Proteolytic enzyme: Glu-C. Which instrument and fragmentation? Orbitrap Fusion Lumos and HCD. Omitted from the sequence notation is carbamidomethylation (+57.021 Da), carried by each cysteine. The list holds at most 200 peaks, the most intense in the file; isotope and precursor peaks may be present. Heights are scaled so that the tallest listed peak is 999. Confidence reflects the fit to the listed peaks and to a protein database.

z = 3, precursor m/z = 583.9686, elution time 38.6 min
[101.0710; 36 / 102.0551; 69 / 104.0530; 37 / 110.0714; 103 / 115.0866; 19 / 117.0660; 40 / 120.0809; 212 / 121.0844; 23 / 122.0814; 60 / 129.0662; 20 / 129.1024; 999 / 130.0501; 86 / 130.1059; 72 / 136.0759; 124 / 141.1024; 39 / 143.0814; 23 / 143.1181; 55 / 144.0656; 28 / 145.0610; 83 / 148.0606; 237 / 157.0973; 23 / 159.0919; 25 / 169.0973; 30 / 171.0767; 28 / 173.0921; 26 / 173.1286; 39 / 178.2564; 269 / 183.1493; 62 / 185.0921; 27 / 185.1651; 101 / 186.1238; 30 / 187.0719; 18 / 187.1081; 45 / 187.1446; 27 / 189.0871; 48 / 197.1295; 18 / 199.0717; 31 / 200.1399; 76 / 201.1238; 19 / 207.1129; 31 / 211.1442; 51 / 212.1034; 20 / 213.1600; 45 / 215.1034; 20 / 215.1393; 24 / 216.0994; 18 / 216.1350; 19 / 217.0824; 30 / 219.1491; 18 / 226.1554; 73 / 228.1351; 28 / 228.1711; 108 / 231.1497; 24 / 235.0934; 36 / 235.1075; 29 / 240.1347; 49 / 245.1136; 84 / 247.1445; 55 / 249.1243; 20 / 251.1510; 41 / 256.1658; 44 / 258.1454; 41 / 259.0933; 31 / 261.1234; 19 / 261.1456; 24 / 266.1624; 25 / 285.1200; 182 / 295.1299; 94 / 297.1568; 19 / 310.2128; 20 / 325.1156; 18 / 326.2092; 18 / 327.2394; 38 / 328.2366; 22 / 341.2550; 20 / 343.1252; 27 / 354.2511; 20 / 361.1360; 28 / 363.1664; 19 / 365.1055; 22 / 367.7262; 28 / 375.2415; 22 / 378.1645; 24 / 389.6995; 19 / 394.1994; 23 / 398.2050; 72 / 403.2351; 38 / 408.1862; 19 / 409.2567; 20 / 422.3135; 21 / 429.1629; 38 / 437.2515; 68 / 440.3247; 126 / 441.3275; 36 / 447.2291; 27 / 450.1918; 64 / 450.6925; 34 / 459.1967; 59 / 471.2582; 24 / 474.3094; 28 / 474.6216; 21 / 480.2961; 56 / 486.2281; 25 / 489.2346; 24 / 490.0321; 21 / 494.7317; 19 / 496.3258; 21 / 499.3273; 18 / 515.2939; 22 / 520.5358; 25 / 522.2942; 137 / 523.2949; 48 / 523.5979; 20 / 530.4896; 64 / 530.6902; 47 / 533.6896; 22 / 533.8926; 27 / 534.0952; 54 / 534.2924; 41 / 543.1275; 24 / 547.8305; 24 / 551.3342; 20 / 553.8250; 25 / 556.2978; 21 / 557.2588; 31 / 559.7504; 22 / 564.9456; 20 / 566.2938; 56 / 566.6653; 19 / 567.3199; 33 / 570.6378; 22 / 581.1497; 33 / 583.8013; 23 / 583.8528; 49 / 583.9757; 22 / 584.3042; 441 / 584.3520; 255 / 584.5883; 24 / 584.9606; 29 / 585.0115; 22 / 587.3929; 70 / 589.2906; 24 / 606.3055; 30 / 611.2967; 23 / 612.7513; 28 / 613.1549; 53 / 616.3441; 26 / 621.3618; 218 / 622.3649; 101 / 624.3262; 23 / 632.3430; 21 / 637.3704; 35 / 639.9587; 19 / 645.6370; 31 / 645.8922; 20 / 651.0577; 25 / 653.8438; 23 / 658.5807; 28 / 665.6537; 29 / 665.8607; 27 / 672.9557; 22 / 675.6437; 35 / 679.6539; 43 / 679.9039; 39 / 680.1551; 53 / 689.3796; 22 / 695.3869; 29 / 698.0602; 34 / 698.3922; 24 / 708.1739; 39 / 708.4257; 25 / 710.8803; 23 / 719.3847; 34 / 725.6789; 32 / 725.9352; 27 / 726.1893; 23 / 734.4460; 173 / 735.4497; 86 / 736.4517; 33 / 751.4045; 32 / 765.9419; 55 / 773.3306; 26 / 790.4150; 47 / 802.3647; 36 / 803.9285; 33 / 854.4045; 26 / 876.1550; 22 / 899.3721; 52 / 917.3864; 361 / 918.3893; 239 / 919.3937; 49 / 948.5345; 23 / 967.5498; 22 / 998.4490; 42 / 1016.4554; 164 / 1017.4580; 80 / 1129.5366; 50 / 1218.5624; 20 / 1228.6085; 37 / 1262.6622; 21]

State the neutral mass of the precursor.
1748.884 Da, i.e. (m/z − 1.00728) × 3.

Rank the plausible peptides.
SGSEKPSEDVLVKVFE [99%]

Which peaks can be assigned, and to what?
102.0551 → immonium E
117.0660 → a2+
120.0809 → immonium F
121.0844 → immonium F isotope
130.0501 → y1-H2O+
145.0610 → b2+
148.0606 → y1+
295.1299 → y2+
327.2394 → internal-VKV
341.2550 → internal-LVK
343.1252 → b4-H2O+
361.1360 → b4+
367.7262 → y6++
375.2415 → internal-KVF
394.1994 → y3+
429.1629 → internal-PSED
440.3247 → internal-VLVK
441.3275 → internal-VLVK isotope
450.1918 → b9-H2O++
450.6925 → b9-H2O++ isotope
459.1967 → b9++
474.3094 → internal-VKVF
489.2346 → b5+
522.2942 → y4+
523.2949 → y4+ isotope
621.3618 → y5+
622.3649 → y5+ isotope
695.3869 → y12++
719.3847 → b14-H2O++
734.4460 → y6+
735.4497 → y6+ isotope
736.4517 → y6+ 2nd isotope
802.3647 → b8+
899.3721 → b9-H2O+
917.3864 → b9+
918.3893 → b9+ isotope
919.3937 → b9+ 2nd isotope
948.5345 → y8+
998.4490 → b10-H2O+
1016.4554 → b10+
1017.4580 → b10+ isotope
1129.5366 → b11+
1228.6085 → b12+